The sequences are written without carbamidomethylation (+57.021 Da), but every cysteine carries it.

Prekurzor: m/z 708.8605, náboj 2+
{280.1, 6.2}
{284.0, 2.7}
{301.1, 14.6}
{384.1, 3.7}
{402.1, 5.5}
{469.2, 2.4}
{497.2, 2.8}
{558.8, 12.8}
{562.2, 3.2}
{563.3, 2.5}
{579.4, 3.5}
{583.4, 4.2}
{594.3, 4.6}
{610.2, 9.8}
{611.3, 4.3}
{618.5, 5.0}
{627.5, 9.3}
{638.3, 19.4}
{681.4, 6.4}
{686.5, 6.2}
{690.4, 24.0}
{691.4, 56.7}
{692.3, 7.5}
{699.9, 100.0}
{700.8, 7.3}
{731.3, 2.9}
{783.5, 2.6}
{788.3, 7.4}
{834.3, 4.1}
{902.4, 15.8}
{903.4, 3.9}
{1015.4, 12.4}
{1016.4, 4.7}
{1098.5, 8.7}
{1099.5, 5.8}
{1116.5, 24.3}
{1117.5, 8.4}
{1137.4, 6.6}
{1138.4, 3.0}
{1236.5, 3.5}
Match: YHTINGHNAEVR[Label:13C(6)]
How sure: confident, 99%
Could also be: none
Molecular formula: C54[13C]6H91N21O19; Calculated mass: 1415.7001 Da; Mass error: +4.4 ppm; Backbone bonds with an ion: 9 of 11; From protein: Heterogeneous nuclear ribonucleoproteins A2/B1 (HNRNPA2B1, P22626); Organism: Homo sapiens; Precursor neutral mass: 1415.706 Da; Stretches of unproven order: N8-E10
Peak assignments:
* 280.1 = y(2)
* 594.3 = y(5)
* 731.3 = y(6)
* 788.3 = y(7)
* 902.4 = y(8)
* 1015.4 = y(9)
* 1116.5 = y(10)
* 558.8 = y(10)++
* 627.5 = y(11)++
* 301.1 = b(2)
* 402.1 = b(3)
* 1137.4 = b(10)
* 1236.5 = b(11)
* 1098.5 = y(10)-H2O
* 284.0 = b(2)-NH3
* 384.1 = b(3)-H2O
* 497.2 = b(4)-H2O
* 610.2 = b(11)-NH3++ or b(11)-H2O++
* 699.9 = prec-H2O++
* 903.4 = y(8) iso1
* 1016.4 = y(9) iso1
* 1117.5 = y(10) iso1
* 1138.4 = b(10) iso1

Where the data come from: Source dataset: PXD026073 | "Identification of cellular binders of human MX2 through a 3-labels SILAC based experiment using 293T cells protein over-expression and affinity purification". The sample comes from Homo sapiens. Sample conditions: strain: 293T; material: cell lysate; extract: streptavidin affinity purification. The protein sample was treated with trypsin for digestion. Mass spectrometer: LTQ Orbitrap Velos. Fragment tolerance: 0.5 m/z.